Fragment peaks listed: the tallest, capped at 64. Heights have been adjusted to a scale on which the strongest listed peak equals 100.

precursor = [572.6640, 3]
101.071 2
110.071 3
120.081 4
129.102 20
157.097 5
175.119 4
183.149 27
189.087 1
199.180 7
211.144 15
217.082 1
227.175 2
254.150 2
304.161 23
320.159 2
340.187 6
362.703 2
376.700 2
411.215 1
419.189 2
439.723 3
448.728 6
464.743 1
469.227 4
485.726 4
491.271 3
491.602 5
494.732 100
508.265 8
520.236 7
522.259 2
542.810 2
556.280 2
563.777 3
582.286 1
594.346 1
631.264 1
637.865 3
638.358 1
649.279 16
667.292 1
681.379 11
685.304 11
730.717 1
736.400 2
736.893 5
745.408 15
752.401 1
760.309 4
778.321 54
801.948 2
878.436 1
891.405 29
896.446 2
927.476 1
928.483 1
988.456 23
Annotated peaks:
Imm-Q 101.071
y1+ 175.119
a2+ 199.180
b2+ 227.175
y10++ 594.346
y11++ 637.865
y12++ 681.379
y13-H2O++ 736.400
y13-NH3++ 736.893
y13++ 745.408
y14++ 801.948
Sequences that fit: {"LLQSSSLQVKDRVSR": 0.90}
Chemical formula: C72H130N24O24
Bond coverage: 6 of 14
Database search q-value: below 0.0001
Protein: ATP:guanido phosphotransferase (Amuc_0058, B2ULB5)
Position in protein: 256-270
Organism: Akkermansia muciniphila
Neutral mass: 1714.970 Da
Residues whose order the peaks leave open: S6-S14
Probably mixed in: GVPLEETDER (2+, m/z 572.78): b2+ 157.097, b3+ 254.150, y2+ 304.161, y3+ 419.189, y4+ 520.236, y5+ 649.279, y6+ 778.321, y7+ 891.405, y8+ 988.456

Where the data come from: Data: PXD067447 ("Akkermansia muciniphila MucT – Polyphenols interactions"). The sample comes from Akkermansia muciniphila ATCC BAA-835. Sample details: strain: MucT (ATCC BAA-835); material: cells; medium: basal medium; treatment: vehicle control; time: 21 h. Cleavage enzyme: trypsin. The instrument was Orbitrap Exploris 480, and the fragmentation method was HCD.